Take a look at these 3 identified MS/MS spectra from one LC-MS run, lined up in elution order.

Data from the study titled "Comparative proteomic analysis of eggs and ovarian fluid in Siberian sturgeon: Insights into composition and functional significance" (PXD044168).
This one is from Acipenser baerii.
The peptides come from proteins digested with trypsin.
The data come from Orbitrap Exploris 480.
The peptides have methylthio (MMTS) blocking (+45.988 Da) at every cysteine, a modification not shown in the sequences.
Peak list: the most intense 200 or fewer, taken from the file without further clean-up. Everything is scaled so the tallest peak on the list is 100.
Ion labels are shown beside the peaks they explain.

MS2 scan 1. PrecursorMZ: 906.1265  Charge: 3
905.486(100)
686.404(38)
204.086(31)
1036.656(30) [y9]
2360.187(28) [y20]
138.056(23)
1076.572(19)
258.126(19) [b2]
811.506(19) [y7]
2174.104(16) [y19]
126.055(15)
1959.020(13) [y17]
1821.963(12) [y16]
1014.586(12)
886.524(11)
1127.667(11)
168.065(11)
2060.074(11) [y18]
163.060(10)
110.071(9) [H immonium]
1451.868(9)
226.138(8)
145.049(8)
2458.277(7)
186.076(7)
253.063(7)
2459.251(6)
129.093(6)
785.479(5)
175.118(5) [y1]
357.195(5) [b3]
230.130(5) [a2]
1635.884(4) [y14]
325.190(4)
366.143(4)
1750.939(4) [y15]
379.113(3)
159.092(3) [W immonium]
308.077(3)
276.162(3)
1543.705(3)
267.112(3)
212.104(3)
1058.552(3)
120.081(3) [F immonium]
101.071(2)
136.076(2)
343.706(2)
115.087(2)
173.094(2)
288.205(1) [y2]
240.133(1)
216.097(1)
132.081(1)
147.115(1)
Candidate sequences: {"AWVWNTHADFADEHPKPELLAIR": "99%"}

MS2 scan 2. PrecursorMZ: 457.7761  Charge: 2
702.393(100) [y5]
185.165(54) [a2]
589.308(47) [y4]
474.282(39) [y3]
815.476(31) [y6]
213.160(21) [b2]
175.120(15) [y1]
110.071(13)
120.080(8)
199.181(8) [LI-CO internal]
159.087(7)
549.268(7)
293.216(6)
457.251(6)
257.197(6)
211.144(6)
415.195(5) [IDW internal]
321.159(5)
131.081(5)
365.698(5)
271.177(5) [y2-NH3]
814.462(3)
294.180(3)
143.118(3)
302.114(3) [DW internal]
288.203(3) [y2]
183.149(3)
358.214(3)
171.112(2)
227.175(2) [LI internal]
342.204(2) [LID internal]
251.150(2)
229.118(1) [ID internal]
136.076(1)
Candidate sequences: {"VLIDWIR": "99%"}

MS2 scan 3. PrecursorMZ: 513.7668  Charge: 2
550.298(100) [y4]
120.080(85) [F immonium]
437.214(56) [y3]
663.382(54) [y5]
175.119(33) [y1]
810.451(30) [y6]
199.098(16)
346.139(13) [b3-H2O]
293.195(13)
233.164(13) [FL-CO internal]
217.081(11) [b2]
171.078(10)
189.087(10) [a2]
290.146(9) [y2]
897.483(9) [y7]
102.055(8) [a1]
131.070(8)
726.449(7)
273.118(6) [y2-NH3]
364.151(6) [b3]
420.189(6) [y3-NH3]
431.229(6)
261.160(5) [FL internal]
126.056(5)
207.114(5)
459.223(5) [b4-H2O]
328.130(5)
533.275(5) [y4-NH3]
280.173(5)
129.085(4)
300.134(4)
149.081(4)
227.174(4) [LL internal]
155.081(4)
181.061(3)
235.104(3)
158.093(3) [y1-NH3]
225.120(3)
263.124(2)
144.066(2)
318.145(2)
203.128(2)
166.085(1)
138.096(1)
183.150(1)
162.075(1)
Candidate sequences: {"ESFLLFDR": "99%"}